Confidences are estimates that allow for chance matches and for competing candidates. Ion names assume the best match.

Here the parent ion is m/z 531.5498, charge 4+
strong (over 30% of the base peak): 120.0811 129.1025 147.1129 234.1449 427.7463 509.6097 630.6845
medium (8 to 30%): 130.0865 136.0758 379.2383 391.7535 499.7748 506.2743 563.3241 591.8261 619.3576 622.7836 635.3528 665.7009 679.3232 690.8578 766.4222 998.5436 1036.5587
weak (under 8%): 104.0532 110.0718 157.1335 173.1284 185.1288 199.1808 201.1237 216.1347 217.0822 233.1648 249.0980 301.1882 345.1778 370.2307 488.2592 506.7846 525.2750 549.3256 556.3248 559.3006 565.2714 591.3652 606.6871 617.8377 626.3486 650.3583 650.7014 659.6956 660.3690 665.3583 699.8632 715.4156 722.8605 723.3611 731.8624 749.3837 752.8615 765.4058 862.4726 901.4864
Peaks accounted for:
y1-H2O	129.1025
y1-NH3	130.0865
y1	147.1129
a2	157.1335
b2	185.1288
y2-H2O	216.1347
y2	234.1449
b6²⁺	370.2307
b7²⁺	427.7463
y8²⁺	499.7748
b9²⁺	506.7846
b10²⁺	563.3241
y11-H2O²⁺	626.3486
b16³⁺	630.6845
y11²⁺	635.3528
b17³⁺	659.6956
y6	715.4156
PWLRPD internal	765.4058
y7	901.4864
y8	998.5436
Possible sequences: {"LAELRRN[Deamidated]GTLPWLRPDSK": "high"}
PTMs: deamidation on N7
Molecular formula: C94H155N29O27
Calculated monoisotopic mass: 2122.1647 Da
Cleavages seen: 9 of 17
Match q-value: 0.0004
Protein match: S-adenosylmethionine synthase isoform type-2 (Mat2a, Q3THS6)
Residues: 164-181
Taxon: Mus musculus
Precursor neutral mass: 2122.170 Da
Order not fixed by the main ion series: L1-A2, E3-R6, G8-T9, L13-D16

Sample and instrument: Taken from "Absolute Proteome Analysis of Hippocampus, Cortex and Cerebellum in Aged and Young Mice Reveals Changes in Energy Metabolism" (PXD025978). The sample comes from Mus musculus. Sample conditions: strain: C57BL/10J; extract: SDS lysate, MED FASP LysC and trypsin digest. Peptides were produced with trypsin as the protease. Instrument = Q Exactive HF; fragmentation = HCD.